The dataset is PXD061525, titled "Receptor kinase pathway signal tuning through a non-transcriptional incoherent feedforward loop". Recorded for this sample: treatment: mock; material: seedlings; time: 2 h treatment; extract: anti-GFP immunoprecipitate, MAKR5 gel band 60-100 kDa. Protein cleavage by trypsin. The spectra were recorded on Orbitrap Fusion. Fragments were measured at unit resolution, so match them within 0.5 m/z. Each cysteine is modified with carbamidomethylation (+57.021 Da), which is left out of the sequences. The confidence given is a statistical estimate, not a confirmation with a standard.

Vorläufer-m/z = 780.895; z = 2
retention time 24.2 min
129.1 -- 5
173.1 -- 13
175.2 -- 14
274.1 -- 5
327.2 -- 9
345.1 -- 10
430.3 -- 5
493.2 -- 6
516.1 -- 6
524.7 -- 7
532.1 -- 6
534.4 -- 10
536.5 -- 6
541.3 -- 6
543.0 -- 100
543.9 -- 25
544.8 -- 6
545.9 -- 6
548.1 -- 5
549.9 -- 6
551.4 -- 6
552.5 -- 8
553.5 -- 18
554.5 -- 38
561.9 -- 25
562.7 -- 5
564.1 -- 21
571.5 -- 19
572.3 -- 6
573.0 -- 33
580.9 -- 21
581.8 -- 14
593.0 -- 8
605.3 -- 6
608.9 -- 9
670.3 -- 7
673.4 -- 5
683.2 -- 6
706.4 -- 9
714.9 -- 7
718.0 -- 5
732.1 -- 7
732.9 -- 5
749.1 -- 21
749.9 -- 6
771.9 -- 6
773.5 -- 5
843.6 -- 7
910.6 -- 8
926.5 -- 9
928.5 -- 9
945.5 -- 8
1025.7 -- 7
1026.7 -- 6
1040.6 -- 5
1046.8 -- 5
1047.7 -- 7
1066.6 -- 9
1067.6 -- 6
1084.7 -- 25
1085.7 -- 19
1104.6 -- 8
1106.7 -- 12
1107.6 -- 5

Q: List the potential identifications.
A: EGSAILM[Oxidation]HTSSQKR
Match confidence: 0.99
Could also be: -

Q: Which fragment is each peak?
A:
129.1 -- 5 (unassigned)
173.1 -- 13 (unassigned)
175.2 -- 14 (y1)
274.1 -- 5 (b3)
327.2 -- 9 (b4-18)
345.1 -- 10 (b4)
430.3 -- 5 (a5)
493.2 -- 6 (unassigned)
516.1 -- 6 (unassigned)
524.7 -- 7 (unassigned)
532.1 -- 6 (unassigned)
534.4 -- 10 (unassigned)
536.5 -- 6 (unassigned)
541.3 -- 6 (unassigned)
543.0 -- 100 (unassigned)
543.9 -- 25 (unassigned)
544.8 -- 6 (unassigned)
545.9 -- 6 (unassigned)
548.1 -- 5 (unassigned)
549.9 -- 6 (unassigned)
551.4 -- 6 (unassigned)
552.5 -- 8 (y9^2+)
553.5 -- 18 (b6-18)
554.5 -- 38 (unassigned)
561.9 -- 25 (unassigned)
562.7 -- 5 (unassigned)
564.1 -- 21 (unassigned)
571.5 -- 19 (b6)
572.3 -- 6 (unassigned)
573.0 -- 33 (unassigned)
580.9 -- 21 (unassigned)
581.8 -- 14 (unassigned)
593.0 -- 8 (unassigned)
605.3 -- 6 (y5)
608.9 -- 9 (y10^2+)
670.3 -- 7 (unassigned)
673.4 -- 5 (unassigned)
683.2 -- 6 (unassigned)
706.4 -- 9 (y6)
714.9 -- 7 (unassigned)
718.0 -- 5 (unassigned)
732.1 -- 7 (unassigned)
732.9 -- 5 (unassigned)
749.1 -- 21 (unassigned)
749.9 -- 6 (unassigned)
771.9 -- 6 (precursor-18^2+)
773.5 -- 5 (unassigned)
843.6 -- 7 (y7)
910.6 -- 8 (unassigned)
926.5 -- 9 (unassigned)
928.5 -- 9 (a9)
945.5 -- 8 (unassigned)
1025.7 -- 7 (unassigned)
1026.7 -- 6 (unassigned)
1040.6 -- 5 (unassigned)
1046.8 -- 5 (unassigned)
1047.7 -- 7 (unassigned)
1066.6 -- 9 (unassigned)
1067.6 -- 6 (unassigned)
1084.7 -- 25 (unassigned)
1085.7 -- 19 (unassigned)
1104.6 -- 8 (unassigned)
1106.7 -- 12 (unassigned)
1107.6 -- 5 (unassigned)